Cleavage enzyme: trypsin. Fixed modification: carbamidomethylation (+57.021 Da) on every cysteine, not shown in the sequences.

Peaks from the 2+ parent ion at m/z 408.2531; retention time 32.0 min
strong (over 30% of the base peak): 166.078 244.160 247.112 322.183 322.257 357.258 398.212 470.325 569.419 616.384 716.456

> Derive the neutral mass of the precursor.
Neutral mass = 2 × (m/z − 1.00728) = 814.492 Da.

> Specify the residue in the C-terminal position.
Lysine, i.e. K.

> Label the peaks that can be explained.
  244.160 y2 +PK
  357.258 y3 +L
  470.325 y4 +I
  569.419 y5 +V
  716.456 y6 +M[+15.9949]
  247.112 b2 +VM[+15.9949]

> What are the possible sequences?
VM[+15.9949]VILPK 0.99

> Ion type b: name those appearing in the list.
b2.